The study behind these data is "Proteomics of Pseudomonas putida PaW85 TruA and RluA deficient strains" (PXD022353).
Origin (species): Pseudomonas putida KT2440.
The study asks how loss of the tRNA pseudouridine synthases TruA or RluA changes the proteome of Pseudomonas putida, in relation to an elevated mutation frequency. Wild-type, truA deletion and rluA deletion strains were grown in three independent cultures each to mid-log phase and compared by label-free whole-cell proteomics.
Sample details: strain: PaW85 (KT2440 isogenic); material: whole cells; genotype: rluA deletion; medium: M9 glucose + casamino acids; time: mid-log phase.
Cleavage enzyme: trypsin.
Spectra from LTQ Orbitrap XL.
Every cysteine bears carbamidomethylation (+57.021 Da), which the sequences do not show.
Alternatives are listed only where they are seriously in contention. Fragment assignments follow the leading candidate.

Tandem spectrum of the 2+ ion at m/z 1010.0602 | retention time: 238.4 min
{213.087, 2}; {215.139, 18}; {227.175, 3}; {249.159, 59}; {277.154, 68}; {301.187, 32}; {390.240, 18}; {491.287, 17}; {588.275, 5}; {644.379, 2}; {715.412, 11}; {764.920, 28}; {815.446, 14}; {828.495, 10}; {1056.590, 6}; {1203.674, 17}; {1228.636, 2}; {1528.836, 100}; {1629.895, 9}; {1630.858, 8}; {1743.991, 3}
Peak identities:
301.187 → y(3)+ +PGK
644.379 → y(6)+ +NTK
715.412 → y(7)+ +A
828.495 → y(8)+ +I
1203.674 → y(11)+ +FDI
1528.836 → y(14)+ +PDI
764.920 → y(14)++
1629.895 → y(15)+ +T
815.446 → y(15)++
277.154 → b(2)+ +YI
390.240 → b(3)+ +L
491.287 → b(4)+ +T
249.159 → a(2)+
213.087 → int. PD
215.139 → int. LT
227.175 → int. IL
Possible identities:
  YILTPDIFDIIANTKPGK (secure, 99%)
Modifications: none | Molecular formula: C95H151N21O27 | Theoretical neutral mass: 2018.1088 Da | Mass error: -1.5 ppm | Matched intensity: 94% | Bonds covered: 8 of 17 | Protein match: UTP--glucose-1-phosphate uridylyltransferase (galU, Q88GA4) | Residues: 207-224 | Stretches of unproven order: Y1-I2, P5-I7, F8-I10, N13-K15, P16-K18